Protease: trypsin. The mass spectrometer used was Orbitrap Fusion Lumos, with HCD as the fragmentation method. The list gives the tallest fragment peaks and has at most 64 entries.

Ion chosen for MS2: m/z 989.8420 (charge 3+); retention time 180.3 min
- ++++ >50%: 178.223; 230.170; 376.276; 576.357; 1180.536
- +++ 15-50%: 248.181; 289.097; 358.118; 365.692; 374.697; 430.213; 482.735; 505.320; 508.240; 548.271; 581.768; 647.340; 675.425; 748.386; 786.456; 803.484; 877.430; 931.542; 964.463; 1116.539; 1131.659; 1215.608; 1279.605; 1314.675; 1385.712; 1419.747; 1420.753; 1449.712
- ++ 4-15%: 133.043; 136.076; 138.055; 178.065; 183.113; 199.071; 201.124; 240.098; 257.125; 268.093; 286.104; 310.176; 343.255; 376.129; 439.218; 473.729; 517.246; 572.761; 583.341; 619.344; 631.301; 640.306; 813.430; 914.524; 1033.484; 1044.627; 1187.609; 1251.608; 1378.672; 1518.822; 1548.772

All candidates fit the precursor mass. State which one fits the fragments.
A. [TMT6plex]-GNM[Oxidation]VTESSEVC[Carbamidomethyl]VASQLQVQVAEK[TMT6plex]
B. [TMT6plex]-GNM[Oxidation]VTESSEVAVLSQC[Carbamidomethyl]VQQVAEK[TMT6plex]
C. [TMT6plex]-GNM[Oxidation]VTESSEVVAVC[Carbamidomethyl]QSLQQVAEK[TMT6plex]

Option C: [TMT6plex]-GNM[Oxidation]VTESSEVVAVC[Carbamidomethyl]QSLQQVAEK[TMT6plex].

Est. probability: 0.99
Explained peaks: {"y3": 576.357, "b9": 1180.536, "y1": 376.276, "intact tag": 230.170, "y2": 505.320, "b6": 877.430, "b4": 647.340, "b9-CH4SO": 1116.539, "y5": 803.484, "y4": 675.425, "y6": 931.542, "b10": 1279.605, "y8": 1131.659, "b10-CH4SO": 1215.608, "internal VAVC[Carbamidomethyl]": 430.213, "b11-CH4SO": 1314.675, "b7": 964.463, "internal C[Carbamidomethyl]Q": 289.097, "b5": 748.386, "b3": 548.271, "b12-CH4SO": 1385.712, "y5-NH3": 786.456, "y10 iso1": 1420.753, "b12": 1449.712, "internal C[Carbamidomethyl]QS-H2O": 358.118, "y10": 1419.747, "internal VT": 201.124, "internal C[Carbamidomethyl]QS": 376.129, "y6-NH3": 914.524, "b11": 1378.672, "b6-CH4SO": 813.430, "C(cam) immonium": 133.043, "b4-CH4SO": 583.341, "y7": 1044.627, "b8-H2O": 1033.484, "b13": 1548.772, "internal QQ": 257.125, "y11": 1518.822, "a10": 1251.608, "internal VT-H2O": 183.113, "a4": 619.344}